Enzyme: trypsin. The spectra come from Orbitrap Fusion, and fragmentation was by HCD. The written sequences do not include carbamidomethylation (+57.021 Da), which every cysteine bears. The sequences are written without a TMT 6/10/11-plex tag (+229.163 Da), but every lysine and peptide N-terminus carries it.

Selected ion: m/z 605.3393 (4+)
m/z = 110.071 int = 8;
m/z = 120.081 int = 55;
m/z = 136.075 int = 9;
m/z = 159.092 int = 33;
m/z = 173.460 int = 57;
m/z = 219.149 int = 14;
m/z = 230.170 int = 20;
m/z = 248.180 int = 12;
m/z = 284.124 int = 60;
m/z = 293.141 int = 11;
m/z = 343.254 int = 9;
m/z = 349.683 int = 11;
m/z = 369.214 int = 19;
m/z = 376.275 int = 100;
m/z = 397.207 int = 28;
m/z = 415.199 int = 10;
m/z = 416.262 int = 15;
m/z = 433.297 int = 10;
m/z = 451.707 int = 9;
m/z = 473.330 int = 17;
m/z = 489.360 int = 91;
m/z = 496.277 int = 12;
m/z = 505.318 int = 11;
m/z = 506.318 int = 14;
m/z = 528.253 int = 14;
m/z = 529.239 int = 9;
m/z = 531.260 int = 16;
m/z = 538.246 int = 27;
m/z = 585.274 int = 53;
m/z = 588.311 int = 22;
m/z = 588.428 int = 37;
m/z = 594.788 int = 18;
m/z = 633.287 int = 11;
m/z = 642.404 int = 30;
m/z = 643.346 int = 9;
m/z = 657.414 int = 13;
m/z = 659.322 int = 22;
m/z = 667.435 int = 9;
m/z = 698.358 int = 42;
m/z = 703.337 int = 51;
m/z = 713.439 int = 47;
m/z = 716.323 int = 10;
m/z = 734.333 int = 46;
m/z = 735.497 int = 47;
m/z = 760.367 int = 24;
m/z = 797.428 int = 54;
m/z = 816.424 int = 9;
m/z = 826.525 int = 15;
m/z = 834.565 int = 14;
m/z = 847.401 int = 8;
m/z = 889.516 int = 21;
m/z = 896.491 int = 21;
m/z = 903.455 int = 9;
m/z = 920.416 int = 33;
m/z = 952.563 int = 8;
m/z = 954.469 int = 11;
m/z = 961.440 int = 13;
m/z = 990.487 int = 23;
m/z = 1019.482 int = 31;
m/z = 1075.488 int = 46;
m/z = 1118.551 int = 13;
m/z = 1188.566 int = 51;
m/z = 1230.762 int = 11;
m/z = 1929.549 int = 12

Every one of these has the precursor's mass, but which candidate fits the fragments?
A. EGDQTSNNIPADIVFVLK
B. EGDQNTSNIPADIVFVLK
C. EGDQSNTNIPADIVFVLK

Answer: A
Matches among the b and y ions: 13 for A, 11 for B and 11 for C.

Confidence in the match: near certain, 99%
Labelled peaks: y1 (376.275); y2 (489.360); PAD internal (284.124); immonium F (120.081); b9 (1188.566); y4 (735.497); b8 (1075.488); y3 (588.428); IPAD internal (397.207); b5 (760.367); b4 (659.322); tag ion (230.170); b3 (531.260); y5 (834.565); b7 (961.440); PADIV internal (496.277); y9 (1230.762); PADIVF internal (643.346); b6 (847.401)
Apparently also in the isolation window: DCGATWVVLGHSER, 3+, precursor 605.97. Ions: y4 (528.253); y5 (585.274); b4 (633.287); y6 (698.358); b5 (734.333); y7 (797.428); y8 (896.491); b6 (920.416); b7 (1019.482); b8 (1118.551)